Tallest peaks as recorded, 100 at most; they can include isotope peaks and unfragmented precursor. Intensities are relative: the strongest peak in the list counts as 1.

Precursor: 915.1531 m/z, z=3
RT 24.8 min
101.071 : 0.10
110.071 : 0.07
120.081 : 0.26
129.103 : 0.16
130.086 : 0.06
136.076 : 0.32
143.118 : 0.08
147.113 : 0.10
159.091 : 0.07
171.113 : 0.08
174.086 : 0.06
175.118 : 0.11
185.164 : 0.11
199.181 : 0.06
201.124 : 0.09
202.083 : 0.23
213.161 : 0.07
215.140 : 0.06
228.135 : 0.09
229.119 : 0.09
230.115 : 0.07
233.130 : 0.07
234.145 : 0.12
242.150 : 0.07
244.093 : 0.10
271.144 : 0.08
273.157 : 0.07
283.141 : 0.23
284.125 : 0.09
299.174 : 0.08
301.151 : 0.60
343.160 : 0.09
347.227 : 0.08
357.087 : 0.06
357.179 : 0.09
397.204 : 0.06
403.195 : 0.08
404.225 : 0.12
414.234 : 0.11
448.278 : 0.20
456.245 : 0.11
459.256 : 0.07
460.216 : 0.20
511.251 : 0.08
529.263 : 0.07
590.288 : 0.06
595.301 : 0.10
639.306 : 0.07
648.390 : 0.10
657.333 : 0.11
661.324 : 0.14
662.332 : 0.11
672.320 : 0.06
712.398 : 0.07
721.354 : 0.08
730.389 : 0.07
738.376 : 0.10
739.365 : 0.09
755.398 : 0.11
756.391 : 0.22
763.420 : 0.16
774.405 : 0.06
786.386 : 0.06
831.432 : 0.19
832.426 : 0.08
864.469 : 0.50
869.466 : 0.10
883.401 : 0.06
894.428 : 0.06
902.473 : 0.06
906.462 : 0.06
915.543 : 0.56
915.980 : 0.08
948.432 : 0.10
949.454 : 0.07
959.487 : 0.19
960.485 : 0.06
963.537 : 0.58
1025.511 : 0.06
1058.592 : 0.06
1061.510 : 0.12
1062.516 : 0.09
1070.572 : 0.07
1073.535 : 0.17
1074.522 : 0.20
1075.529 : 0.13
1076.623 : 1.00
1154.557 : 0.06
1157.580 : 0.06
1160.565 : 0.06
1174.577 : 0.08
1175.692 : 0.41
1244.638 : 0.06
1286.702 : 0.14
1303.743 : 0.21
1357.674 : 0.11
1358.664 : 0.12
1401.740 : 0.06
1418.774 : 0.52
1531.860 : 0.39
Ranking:
#1 FTQDEVLDLIIVGGGINGAGIAADATGR [fairly confident]
Modified residues: none; Error: +6.8 ppm; Share of listed intensity explained: 17%; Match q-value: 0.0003; Protein match: Glycerol-3-phosphate dehydrogenase (VC_A0657, Q9KLT4); Residues: 8-35; Observed mass: 2742.437 Da; Order taken from the database: F1-D8, I11-V12, G13-I16, A23-D24, A25-G27
Peak labels:
imm Q: 101.071
imm F: 120.081
y1: 175.118
y4: 404.225
y6: 590.288
y7: 661.324
y7 M+1: 662.332
y8-18: 756.391
y8: 774.405
y9: 831.432
y10: 902.473
b8: 948.432
y11: 959.487
y11 M+1: 960.485
b9: 1061.510
b9 M+1: 1062.516
y12: 1073.535
b10-17: 1157.580
b10: 1174.577
y16: 1357.674

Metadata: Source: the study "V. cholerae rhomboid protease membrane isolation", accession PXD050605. Source species: Vibrio cholerae O1 biovar El Tor str. N16961. Sample conditions: strain: N16961; material: membrane fraction; fraction: gel band 10. The digesting enzyme was trypsin. Note that the instrument was Orbitrap Fusion Lumos.